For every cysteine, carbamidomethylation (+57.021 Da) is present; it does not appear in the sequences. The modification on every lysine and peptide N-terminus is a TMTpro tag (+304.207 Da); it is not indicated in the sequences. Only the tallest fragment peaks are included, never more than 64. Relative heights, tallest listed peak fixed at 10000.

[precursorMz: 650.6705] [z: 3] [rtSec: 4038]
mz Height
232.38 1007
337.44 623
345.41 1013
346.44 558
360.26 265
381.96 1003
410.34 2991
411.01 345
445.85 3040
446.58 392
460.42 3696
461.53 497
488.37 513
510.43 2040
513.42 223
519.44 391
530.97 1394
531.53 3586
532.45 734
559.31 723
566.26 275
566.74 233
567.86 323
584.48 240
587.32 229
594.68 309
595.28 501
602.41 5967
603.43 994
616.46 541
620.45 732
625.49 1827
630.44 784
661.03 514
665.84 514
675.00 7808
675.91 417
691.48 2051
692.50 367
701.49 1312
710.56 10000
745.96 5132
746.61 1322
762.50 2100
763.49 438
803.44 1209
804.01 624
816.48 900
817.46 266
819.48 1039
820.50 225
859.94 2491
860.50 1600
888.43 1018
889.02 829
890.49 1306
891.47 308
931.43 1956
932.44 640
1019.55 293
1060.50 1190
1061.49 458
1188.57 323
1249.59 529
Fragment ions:
y2	232.38
y3	345.41
b5++	381.96
b6++	410.34
b7++	445.85
y4	460.42
y4 isotope	461.53
b8++	510.43
y5-H2O	513.42
b2	519.44
y10++	530.97
y5	531.53
y5 isotope	532.45
y11++	566.26
b9++	567.86
y6-H2O	584.48
y6	602.41
y6 isotope	603.43
b10-H2O++	616.46
b3	620.45
b10++	625.49
y13++	630.44
b11++	675.00
b4	691.48
b4 isotope	692.50
y7	701.49
b12++	710.56
b13++	745.96
b5	762.50
b5 isotope	763.49
b14++	803.44
y8	816.48
y8 isotope	817.46
b6	819.48
b6 isotope	820.50
b15++	859.94
b16++	888.43
b7	890.49
b7 isotope	891.47
y9	931.43
y9 isotope	932.44
b8	1019.55
y10	1060.50
y10 isotope	1061.49
y12	1188.57
b10	1249.59
Rank 1: DVTAAGAEDDVAADLGR, good, 90%
Mods: only the fixed ones; Calculated mass: 1948.9663 Da; Matched intensity: 88%; Backbone bonds with an ion: 15 of 16; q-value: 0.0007; Source protein: ABC transporter ATP-binding protein (KY5_2386c, A0A291Q7J4); Organism: Streptomyces formicae; Residues whose order the peaks leave open: D1-V2

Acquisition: In terms of species, the sample is from Streptomyces formicae. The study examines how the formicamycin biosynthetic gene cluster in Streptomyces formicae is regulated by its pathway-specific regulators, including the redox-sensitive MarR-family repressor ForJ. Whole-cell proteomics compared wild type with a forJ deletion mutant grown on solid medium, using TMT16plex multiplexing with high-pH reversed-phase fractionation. Recorded for this sample: material: whole-cell biomass; medium: SFM agar; time: 5 days growth. Protease: trypsin. How were the spectra acquired? On Orbitrap Eclipse, using CID. Fragments were measured at unit resolution, so match them within 0.5 m/z.